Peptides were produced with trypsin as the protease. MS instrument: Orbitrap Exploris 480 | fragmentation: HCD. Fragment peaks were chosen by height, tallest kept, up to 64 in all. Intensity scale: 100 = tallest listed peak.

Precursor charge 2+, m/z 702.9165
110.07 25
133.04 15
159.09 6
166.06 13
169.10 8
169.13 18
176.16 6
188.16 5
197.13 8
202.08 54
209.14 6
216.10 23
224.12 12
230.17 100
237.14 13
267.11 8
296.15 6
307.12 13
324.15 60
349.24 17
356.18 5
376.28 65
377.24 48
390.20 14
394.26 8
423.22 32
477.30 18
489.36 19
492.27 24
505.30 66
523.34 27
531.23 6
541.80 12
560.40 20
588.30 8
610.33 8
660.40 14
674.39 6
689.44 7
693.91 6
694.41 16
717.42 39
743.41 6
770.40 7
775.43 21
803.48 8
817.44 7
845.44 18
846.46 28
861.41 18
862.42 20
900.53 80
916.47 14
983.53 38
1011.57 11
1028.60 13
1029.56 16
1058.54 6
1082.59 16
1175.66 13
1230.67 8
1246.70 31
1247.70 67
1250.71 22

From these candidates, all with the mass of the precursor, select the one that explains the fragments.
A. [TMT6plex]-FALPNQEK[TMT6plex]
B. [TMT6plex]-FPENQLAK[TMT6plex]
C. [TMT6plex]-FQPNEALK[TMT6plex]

Option: C; peptide: [TMT6plex]-FQPNEALK[TMT6plex]. The number of matched b and y ions is 4 for A, 6 for B and 12 for C.

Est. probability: 0.99
Annotated peaks: [(230.17, "cleaved tag"), (349.24, "a1"), (376.28, "y1"), (377.24, "b1"), (477.30, "a2"), (489.36, "y2"), (505.30, "b2"), (560.40, "y3"), (689.44, "y4"), (693.91, "precursor-H2O^2"), (694.41, "precursor-NH3^2"), (803.48, "y5"), (817.44, "a5"), (845.44, "b5"), (900.53, "y6"), (916.47, "b6"), (1011.57, "y7-NH3"), (1028.60, "y7"), (1029.56, "b7")]